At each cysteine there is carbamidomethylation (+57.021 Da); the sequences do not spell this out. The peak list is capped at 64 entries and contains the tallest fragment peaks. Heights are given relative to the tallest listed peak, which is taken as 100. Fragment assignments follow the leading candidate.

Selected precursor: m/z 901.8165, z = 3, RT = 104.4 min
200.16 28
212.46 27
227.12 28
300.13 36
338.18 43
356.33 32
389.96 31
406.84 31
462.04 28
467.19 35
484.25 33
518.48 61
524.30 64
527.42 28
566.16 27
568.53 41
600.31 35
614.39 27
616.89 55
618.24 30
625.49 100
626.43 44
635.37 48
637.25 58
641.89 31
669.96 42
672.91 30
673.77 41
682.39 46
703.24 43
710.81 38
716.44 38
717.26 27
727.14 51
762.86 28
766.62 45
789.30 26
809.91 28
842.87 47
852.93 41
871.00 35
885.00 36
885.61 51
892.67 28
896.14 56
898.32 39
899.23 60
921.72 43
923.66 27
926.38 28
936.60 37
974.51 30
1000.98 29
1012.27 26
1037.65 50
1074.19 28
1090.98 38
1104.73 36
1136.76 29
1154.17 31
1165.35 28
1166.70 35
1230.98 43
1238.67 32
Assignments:
a2: 200.16
y2: 338.18
b7(2+): 406.84
y3: 467.19
y4: 524.30
b5 or b9(2+): 527.42
y5: 637.25
b16(2+): 885.00
p-H2O(3+): 896.14
b20(2+): 1090.98
y20-H2O(2+): 1136.76
y10: 1165.35
b10: 1166.70
y22(2+): 1238.67
ID: QVADLREQILTLASETGLQIGEYR (prob. 99%)
Source protein: RNA polymerase sigma factor RpoD (rpoD, A0A2N9AYB8) | Neutral mass: 2702.428 Da

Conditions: The biological material was derived from Methylorubrum extorquens PA1. Digest: trypsin. Fragmentation was carried out by HCD, with Orbitrap Fusion as the instrument. Fragments were measured at unit resolution, so match them within 0.5 m/z.